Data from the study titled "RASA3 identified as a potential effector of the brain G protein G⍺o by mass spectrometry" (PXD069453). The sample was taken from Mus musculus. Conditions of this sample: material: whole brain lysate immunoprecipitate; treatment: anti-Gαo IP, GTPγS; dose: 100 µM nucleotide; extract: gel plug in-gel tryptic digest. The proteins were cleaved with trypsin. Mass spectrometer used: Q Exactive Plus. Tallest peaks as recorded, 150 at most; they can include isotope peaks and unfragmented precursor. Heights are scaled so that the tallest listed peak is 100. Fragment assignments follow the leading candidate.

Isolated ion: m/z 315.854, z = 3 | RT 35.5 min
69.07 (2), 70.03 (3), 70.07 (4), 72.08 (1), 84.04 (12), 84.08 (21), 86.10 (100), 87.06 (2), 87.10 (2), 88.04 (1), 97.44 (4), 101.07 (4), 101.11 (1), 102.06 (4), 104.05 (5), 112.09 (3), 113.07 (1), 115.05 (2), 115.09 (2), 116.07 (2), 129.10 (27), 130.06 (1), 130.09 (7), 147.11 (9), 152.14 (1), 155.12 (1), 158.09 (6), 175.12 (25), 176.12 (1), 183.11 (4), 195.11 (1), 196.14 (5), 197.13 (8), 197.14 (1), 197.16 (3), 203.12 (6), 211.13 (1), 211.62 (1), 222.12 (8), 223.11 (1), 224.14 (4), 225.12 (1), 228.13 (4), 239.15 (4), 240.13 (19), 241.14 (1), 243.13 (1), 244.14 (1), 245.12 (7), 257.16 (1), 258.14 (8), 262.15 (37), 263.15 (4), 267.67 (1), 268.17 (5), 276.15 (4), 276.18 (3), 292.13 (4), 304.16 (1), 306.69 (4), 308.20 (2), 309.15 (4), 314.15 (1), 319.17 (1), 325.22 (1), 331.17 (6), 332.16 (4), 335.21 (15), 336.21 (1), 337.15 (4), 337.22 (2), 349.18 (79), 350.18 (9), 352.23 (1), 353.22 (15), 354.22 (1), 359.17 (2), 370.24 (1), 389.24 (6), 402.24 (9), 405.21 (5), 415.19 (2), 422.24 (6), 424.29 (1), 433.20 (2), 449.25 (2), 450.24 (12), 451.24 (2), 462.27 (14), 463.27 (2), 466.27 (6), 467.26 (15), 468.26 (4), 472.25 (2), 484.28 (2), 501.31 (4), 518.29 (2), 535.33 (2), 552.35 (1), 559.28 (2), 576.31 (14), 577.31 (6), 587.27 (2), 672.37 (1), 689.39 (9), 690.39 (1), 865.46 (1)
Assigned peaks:
175.12 → y1 +R
262.15 → y2 +S
349.18 → y3 +S
462.27 → y4 +L
576.31 → y5 +N
689.39 → y6 +L
257.16 → b2 +QK
370.24 → b3 +L
484.28 → b4 +N
158.09 → y1-NH3
244.14 → y2-H2O
245.12 → y2-NH3
331.17 → y3-H2O
332.16 → y3-NH3
559.28 → y5-NH3
672.37 → y6-NH3
239.15 → b2-H2O
240.13 → b2-NH3
352.23 → b3-H2O
353.22 → b3-NH3
466.27 → b4-H2O
467.26 → b4-NH3
101.07 → a1
228.13 → internal LN
84.04 → imm(Q-NH3)
84.08 → imm(K-NH3)
86.10 → imm(L/I)
87.06 → imm(N)
101.11 → imm(K)
112.09 → imm(R-NH3)
87.10 → imm(L/I)+i
176.12 → y1+i
241.14 → b2-NH3+i
263.15 → y2+i
350.18 → y3+i
354.22 → b3-NH3+i
463.27 → y4+i
468.26 → b4-NH3+i
690.39 → y6+i
ID: QKLNLSSR [99%]
Chemical formula: C39H72N14O13 | Theoretical neutral mass: 944.5403 Da | Explained intensity: 63% | Bond coverage: 6 of 7 | Taxon: Mus musculus | Neutral mass: 944.540 Da | Residues the ladder does not order: Q1-K2